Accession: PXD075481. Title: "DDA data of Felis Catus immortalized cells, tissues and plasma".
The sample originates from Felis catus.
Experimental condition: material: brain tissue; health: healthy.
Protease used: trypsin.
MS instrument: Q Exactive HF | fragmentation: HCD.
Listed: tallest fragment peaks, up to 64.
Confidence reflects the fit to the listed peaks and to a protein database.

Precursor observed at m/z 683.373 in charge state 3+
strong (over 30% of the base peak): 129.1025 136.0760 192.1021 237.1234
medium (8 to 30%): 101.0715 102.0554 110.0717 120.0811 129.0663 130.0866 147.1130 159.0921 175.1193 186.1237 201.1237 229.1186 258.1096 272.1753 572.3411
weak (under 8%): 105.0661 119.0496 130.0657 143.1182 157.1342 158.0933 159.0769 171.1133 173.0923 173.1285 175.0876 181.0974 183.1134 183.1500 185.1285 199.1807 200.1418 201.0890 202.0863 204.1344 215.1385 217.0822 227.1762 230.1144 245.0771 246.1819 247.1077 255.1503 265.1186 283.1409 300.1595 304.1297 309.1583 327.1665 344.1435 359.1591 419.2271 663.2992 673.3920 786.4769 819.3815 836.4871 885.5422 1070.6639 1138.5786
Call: YTGAEVDELGKVLTPTQVK
Chance of being right: 90%
Formula: C91H150N22O31; Intensity explained: 50%; Cleavages seen: 8 of 18; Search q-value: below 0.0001; Protein match: Phosphatidylethanolamine-binding protein 1 (PEBP1, A0ABI7Z938); Residues: 72-90; Protein's organism: Felis catus; Order not fixed by the main ion series: Y1-T2, G3-L9, G10-K11, P15-Q17
Assignments: {"y1": 147.1130, "y2": 246.1819, "y5": 572.3411, "y6": 673.3920, "y7": 786.4769, "y8": 885.5422, "y10": 1070.6639, "b2": 265.1186, "y1-H2O": 129.1025, "y1-NH3": 130.0866, "b2-H2O": 247.1077, "b3-H2O": 304.1297, "a2": 237.1234, "int. TGA": 230.1144, "int. GAE": 258.1096, "int. PTQ-H2O": 309.1583, "int. PTQ": 327.1665, "int. EVD": 344.1435, "int. TGAE": 359.1591, "immonium Q": 101.0715, "immonium E": 102.0554, "immonium Y": 136.0760}